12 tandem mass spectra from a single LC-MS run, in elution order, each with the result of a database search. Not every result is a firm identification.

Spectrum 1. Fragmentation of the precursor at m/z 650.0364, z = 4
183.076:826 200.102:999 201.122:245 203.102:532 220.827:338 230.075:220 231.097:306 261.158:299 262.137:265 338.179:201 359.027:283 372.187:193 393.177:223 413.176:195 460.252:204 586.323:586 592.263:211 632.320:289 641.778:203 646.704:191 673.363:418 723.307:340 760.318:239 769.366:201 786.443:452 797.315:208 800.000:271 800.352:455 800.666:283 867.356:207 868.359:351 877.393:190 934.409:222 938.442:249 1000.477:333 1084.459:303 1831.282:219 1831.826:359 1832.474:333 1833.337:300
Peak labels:
y2 +DK	262.137
y3 +M	393.177
y15²⁺	934.409
y18²⁺ +GNE	1084.459
y18³⁺	723.307
y20³⁺ +TE	800.000
b2 +AQ	200.102
b2-NH3	183.076
Best candidate: AQTEGNEDSEGKEQRWEMVMDK - 60%; else none of these - 40%
Neutral mass: 2596.116 Da

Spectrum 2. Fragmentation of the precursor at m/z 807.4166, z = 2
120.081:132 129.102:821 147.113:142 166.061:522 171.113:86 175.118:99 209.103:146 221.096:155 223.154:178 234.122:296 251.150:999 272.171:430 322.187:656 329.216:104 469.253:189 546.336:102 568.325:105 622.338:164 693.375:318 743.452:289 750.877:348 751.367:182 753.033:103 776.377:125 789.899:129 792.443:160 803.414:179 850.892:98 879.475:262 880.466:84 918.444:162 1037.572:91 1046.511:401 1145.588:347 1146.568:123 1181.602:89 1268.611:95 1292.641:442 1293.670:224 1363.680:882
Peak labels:
y1 +R	175.118
y2 +P	272.171
y7	803.414
y8 +D	918.444
y9 +Q	1046.511
y10 +V	1145.588
y11 +F	1292.641
y12 +A	1363.680
y13²⁺ +H	750.877
b2 +IH	251.150
b3 +A	322.187
b4 +F	469.253
b5 +V	568.325
a2	223.154
internal-HA	209.103
F immonium	120.081
Best candidate: IHAFVQDTTLSEPR - 99%
Chemical formula: C71H112N20O23
Theoretical neutral mass: 1612.8209 Da
Share of listed intensity explained: 54%
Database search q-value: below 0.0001
Neutral mass: 1612.819 Da
Stretches of unproven order: T8-E12

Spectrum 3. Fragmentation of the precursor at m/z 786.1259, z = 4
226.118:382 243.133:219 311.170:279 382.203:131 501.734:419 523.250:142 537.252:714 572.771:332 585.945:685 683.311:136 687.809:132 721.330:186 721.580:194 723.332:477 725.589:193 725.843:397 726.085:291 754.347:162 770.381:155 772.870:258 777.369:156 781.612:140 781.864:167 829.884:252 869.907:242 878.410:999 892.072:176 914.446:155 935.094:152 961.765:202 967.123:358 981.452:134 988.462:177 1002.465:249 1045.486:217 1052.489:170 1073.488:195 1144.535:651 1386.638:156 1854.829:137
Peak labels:
y7	683.311
y8 +A	754.347
y10 +PH	988.462
y11 +G	1045.486
y11²⁺	523.250
y14²⁺ +NNT	687.809
y15²⁺ +A	723.332
y16²⁺ +V	772.870
y17²⁺ +N	829.884
y18²⁺ +P	878.410
y18³⁺	585.945
y26³⁺	892.072
y28³⁺ +PQ	967.123
y28⁴⁺	725.589
b2 +EI	243.133
b12	1386.638
y18-NH3²⁺	869.907
p-H2O⁴⁺	781.612
p-NH3⁴⁺	781.864
internal-PQ	226.118
internal-PNV	311.170
y28⁴⁺ 13C	725.843
Best candidate: EIPQAERYQEAAPNVANNTGPHAASCFGAK - 90%
Chemical formula: C134H205N41O45S
Theoretical neutral mass: 3140.4734 Da
Share of listed intensity explained: 58%
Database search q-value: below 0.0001
Neutral mass: 3140.474 Da
Stretches of unproven order: E1-I2, P3-Q4, A5-A12, N17-T19, P21-H22, A24-K30

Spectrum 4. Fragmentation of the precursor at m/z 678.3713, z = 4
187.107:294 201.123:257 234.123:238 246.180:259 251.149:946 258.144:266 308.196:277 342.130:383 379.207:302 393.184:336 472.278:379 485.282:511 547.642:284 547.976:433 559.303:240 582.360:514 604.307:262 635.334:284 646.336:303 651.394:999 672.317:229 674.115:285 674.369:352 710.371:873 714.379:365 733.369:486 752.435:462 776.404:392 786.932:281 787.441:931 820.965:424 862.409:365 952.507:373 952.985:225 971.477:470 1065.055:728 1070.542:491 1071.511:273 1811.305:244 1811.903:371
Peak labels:
y5	582.360
y13²⁺	752.435
y14²⁺ +H	820.965
y14³⁺	547.642
b6	714.379
b9 +EGA	971.477
b10 +V	1070.542
b11²⁺ +H	604.307
b17²⁺	952.507
b17³⁺	635.334
b19²⁺ +PQ	1065.055
b19³⁺	710.371
y2-NH3	258.144
a2	201.123
p-NH3⁴⁺	674.115
internal-PPL	308.196
y14³⁺ 13C	547.976
p-NH3⁴⁺ 13C	674.369
Best candidate: IDRLTDEGAVHVNDRIVPQPPLQK - 90%
Chemical formula: C118H196N36O37
Theoretical neutral mass: 2709.4562 Da
Share of listed intensity explained: 45%
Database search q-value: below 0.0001
Neutral mass: 2709.456 Da
Stretches of unproven order: I1-D6, E7-A9, V12-V17, P18-Q19, P20-K24

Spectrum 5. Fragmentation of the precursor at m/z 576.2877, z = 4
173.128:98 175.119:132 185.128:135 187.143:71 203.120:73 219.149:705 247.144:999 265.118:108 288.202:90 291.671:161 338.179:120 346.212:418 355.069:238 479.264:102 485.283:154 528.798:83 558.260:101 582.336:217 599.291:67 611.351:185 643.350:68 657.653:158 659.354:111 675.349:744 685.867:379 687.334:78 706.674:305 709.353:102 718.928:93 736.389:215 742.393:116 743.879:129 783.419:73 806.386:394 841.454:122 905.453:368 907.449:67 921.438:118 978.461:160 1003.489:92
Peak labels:
y1 +R	175.119
y7	709.353
y9 +PD	921.438
y10 +G	978.461
y11²⁺ +H	558.260
y20³⁺	657.653
y21³⁺ +F	706.674
b2 +AL	185.128
y8-H2O	806.386
b18-H2O²⁺	905.453
Best candidate: ALFGTDGIRNAAHGPDSFASAAR - 90%
Chemical formula: C99H152N32O32
Theoretical neutral mass: 2301.1250 Da
Share of listed intensity explained: 24%
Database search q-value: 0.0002
Neutral mass: 2301.122 Da
Stretches of unproven order: A1-L2, G4-A12, P15-D16, S17-A22

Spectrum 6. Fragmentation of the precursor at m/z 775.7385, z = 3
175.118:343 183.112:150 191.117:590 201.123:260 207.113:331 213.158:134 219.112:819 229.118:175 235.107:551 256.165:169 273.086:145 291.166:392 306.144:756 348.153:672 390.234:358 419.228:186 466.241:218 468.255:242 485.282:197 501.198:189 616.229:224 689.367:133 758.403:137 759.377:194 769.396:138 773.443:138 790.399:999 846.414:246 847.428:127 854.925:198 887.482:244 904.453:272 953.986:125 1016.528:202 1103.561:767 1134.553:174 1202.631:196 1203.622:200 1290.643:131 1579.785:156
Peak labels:
y14²⁺	790.399
y15²⁺ +E	854.925
y16²⁺ +V	904.453
y17²⁺ +V	953.986
b2 +YA	235.107
b3 +A	306.144
b4 +L	419.228
y15-NH3²⁺	846.414
a2	207.113
internal-AAL	256.165
Best candidate: YAALVVEPTSDGNYVTKQELK - 90%
Chemical formula: C104H165N25O35
Theoretical neutral mass: 2324.1900 Da
Share of listed intensity explained: 32%
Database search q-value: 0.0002
Neutral mass: 2324.194 Da
Stretches of unproven order: Y1-A2, P8-K21

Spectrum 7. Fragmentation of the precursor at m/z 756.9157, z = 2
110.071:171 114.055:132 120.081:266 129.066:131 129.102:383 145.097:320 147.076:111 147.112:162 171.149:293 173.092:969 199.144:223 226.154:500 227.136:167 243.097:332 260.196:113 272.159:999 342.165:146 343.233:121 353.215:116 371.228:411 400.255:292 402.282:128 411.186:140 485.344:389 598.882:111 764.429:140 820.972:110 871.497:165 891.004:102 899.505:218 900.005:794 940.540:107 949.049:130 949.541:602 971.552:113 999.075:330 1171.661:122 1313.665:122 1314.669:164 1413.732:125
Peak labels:
y1 +K	147.112
y4 +PGV	400.255
y9	971.552
y11 +SI	1171.661
b1 +(ac)-A	114.055
b2 +E	243.097
b3 +V	342.165
y1-H2O	129.102
b4-H2O	411.186
Best candidate: (ac)-AEVSIDQSKLPGVK - 90%
Chemical formula: C66H113N17O23
Theoretical neutral mass: 1511.8195 Da
Share of listed intensity explained: 17%
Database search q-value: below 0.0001
Neutral mass: 1511.817 Da
Stretches of unproven order: S4-I5, D6-L10, P11-V13

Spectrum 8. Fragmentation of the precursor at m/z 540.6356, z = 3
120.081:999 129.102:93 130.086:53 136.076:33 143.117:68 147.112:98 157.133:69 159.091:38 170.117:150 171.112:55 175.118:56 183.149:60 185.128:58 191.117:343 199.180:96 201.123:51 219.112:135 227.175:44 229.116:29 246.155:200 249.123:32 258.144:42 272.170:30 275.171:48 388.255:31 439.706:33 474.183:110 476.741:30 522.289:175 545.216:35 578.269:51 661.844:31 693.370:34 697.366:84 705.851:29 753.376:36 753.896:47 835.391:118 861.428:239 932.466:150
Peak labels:
y1 +R	175.118
y5	693.370
y11²⁺	661.844
y12²⁺ +A	697.366
y13²⁺ +L	753.896
b2 +IL	227.175
a2	199.180
Y immonium	136.076
Best candidate: ILALDCGLKYNQIR - 90%
Chemical formula: C72H122N20O20S
Theoretical neutral mass: 1618.8865 Da
Share of listed intensity explained: 10%
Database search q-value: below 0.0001
Neutral mass: 1618.885 Da
Stretches of unproven order: L4-K9, Y10-I13

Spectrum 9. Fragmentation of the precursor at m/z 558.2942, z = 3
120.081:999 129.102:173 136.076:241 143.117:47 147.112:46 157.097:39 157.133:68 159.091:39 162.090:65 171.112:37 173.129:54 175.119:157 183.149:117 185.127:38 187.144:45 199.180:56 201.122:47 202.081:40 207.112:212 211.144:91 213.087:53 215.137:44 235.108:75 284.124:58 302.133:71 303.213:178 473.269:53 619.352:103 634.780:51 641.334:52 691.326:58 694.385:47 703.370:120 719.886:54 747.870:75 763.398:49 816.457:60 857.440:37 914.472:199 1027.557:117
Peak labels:
y1 +R	175.119
y2 +K	303.213
y5 +YLD	694.385
y6 +Y	857.440
y7 +G	914.472
y8 +L	1027.557
y10²⁺ +PI	619.352
y13²⁺ +GGS	719.886
y14²⁺ +S	763.398
b2 +FS	235.108
a2	207.112
internal-LG-CO	143.117
internal-LG	171.112
internal-PI-CO	183.149
internal-SGG	202.081
internal-PI	211.144
F immonium	120.081
Y immonium	136.076
Best candidate: FSGGSPILGYYLDKR - 99%
Chemical formula: C78H117N19O22
Theoretical neutral mass: 1671.8621 Da
Share of listed intensity explained: 67%
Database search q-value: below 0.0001
Neutral mass: 1671.861 Da
Stretches of unproven order: G3-S5, P6-I7, Y11-D13

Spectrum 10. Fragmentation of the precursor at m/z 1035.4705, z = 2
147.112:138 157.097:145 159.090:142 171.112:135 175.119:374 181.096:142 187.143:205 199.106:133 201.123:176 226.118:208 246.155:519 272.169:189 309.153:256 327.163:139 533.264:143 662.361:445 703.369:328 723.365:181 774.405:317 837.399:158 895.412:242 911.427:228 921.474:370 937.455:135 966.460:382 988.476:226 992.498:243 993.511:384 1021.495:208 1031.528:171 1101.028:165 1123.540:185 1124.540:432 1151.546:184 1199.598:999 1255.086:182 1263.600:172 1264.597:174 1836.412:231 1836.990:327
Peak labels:
y1 +R	175.119
y2 +A	246.155
y5 +TAD	533.264
y7 +GL	703.369
y8 +A	774.405
y9 +F	921.474
y11 +MA	1123.540
Best candidate: ICALDDNVCMAFAGLTADAR - 90%
Chemical formula: C86H140N24O29S3
Theoretical neutral mass: 2068.9380 Da
Share of listed intensity explained: 22%
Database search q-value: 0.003
Neutral mass: 2068.926 Da
Stretches of unproven order: I1-C9, M10-A11, G14-L15, T16-D18

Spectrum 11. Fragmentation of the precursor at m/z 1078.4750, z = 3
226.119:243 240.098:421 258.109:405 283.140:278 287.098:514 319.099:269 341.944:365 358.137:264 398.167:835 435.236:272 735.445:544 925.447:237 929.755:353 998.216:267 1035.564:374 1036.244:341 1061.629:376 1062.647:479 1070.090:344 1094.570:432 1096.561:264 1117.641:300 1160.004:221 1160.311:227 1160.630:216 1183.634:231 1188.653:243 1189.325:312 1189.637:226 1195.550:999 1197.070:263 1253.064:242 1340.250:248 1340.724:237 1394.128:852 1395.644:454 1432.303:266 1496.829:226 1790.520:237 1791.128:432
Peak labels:
y3 +PYR	435.236
y7	925.447
y20²⁺	1195.550
y21²⁺ +D	1253.064
y24²⁺ +PGQ	1394.128
y24³⁺	929.755
b2 +(ac)-M(ox)E	319.099
internal-QPG	283.140
internal-PGQD	398.167
Best candidate: (ac)-M(ox)EQPGQDPTSDDVMDSFLEKFQSQPYR - 60%; else none of these - 40%
Neutral mass: 3232.403 Da

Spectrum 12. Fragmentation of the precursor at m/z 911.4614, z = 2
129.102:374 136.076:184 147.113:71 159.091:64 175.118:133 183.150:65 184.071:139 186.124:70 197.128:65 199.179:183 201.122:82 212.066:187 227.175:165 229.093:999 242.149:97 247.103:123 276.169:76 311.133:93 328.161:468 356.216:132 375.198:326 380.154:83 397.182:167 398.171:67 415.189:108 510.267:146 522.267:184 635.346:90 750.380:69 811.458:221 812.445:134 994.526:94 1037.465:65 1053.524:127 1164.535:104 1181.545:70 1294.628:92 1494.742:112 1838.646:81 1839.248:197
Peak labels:
y2 +NN	247.103
y3 +K	375.198
y4 +F	522.267
y5 +L	635.346
y6 +D	750.380
y9 +SCI	1053.524
y10 +Q	1181.545
y11 +L	1294.628
y13 +SL	1494.742
b2 +NN	229.093
b3 +V	328.161
b4 +S	415.189
y10-NH3	1164.535
b2-NH3	212.066
b3-NH3	311.133
b4-H2O	397.182
b4-NH3	398.171
b5-H2O	510.267
internal-LL-CO	199.179
internal-SL	201.122
internal-LL	227.175
internal-LQ	242.149
internal-FK	276.169
Best candidate: NNVSLLQSCIDLFKNN - 99%
Chemical formula: C78H128N22O26S
Theoretical neutral mass: 1820.9091 Da
Share of listed intensity explained: 66%
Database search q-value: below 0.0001
Neutral mass: 1820.908 Da
Stretches of unproven order: S8-I10

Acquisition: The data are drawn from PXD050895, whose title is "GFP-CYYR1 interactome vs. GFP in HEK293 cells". organism=Homo sapiens. The sample: strain: HEK293; material: cell lysate; extract: GFP-Trap affinity pull-down. Proteins were subjected to digestion with trypsin. Peptides were fragmented with HCD and the spectra were recorded on Q Exactive HF-X.